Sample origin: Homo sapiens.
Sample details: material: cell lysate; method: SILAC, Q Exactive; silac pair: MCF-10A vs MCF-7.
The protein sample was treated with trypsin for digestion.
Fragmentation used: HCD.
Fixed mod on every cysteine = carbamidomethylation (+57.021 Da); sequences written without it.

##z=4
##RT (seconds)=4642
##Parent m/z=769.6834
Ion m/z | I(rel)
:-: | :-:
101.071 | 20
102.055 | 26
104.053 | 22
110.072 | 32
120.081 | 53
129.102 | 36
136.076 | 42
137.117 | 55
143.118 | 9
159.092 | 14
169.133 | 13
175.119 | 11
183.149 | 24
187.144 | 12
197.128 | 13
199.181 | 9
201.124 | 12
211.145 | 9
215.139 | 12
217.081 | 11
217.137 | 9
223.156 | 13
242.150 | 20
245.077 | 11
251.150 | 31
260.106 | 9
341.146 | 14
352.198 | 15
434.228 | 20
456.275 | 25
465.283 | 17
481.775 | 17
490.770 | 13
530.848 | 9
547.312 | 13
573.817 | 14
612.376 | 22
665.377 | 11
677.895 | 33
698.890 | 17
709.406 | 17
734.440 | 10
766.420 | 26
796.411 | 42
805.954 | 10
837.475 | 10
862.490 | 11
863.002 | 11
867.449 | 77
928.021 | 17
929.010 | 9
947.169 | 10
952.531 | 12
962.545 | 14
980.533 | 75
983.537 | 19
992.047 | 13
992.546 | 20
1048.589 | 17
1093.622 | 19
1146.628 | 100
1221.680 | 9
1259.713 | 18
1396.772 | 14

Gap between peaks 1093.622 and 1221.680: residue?
Gap 128.058: glutamine (Q), residue mass 128.059.

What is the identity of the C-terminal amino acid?
It is arginine (R).

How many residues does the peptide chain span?
27 residues in total.

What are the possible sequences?
* RWLPAGDALLQMITIHLPSPVTAQKYR 0.99

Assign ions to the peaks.
1146.628 y10, 867.449 b8, 980.533 b9, 136.076 imm Y, 796.411 b7, 110.072 imm H, 251.150 IH internal, 766.420 y6, 456.275 b3, 183.149 LP-28 internal, 104.053 imm M, 992.546 y17^2 iso1, 434.228 b8^2, 101.071 imm Q, 242.150 LQ internal, 983.537 y17-17^2, 1093.622 b10, 1259.713 y11, 1048.589 y18^2, 928.021 y16^2, 481.775 y8^2, 465.283 ITIH internal, 698.890 y12^2, 352.198 TIH internal, 341.146 PAGD internal, 159.092 imm W, 962.545 y8, 1396.772 y12, 573.817 y10^2, 490.770 b9^2, 197.128 PV internal, 223.156 IH-28 internal, 992.047 y17^2, 169.133 PV-28 internal, 547.312 b10^2, 215.139 IT internal, 187.144 IT-28 internal, 201.124 VT internal, 665.377 y5, 862.490 y15^2, 175.119 y1, 805.954 y14^2, 260.106 QM internal, 211.145 LP internal, 1221.680 b11

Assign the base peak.
m/z 1146.628 represents y10, namely the last 10 residues (PSPVTAQKYR), charge 1+.